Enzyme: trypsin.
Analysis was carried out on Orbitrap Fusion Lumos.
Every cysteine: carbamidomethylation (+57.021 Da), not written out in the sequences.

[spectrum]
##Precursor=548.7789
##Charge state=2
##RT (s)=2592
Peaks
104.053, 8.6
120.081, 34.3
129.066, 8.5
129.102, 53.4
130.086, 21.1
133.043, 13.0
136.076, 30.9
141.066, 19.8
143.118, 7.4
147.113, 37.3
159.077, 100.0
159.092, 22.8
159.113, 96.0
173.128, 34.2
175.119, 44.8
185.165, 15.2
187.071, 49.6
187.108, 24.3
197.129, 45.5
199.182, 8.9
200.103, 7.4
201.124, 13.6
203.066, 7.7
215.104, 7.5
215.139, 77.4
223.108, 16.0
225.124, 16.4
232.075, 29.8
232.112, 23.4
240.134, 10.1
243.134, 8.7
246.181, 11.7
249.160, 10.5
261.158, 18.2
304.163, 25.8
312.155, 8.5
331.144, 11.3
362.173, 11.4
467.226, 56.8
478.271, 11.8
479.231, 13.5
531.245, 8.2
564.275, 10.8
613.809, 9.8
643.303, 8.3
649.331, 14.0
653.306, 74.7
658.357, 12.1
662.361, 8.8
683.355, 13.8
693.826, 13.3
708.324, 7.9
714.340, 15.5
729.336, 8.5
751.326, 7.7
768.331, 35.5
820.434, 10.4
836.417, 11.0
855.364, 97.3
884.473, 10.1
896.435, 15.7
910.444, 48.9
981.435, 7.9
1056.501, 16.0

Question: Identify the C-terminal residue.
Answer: Lysine, symbol K.

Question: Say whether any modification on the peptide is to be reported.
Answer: No modification to report.

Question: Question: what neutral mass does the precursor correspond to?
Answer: 1095.543 Da; that is (m/z − 1.00728) times 2.

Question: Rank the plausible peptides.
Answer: {"SVGGFVASMNK": 0.99}

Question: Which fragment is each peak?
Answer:
imm M	104.05
imm F	120.08
y1-H2O	129.10
y1-NH3	130.09
y1	147.11
a2	159.11
b2	187.11
y2	261.16
y4	479.23
y6	649.33
y9	910.44

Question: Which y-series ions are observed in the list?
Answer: y1, y2, y4, y6 and y9.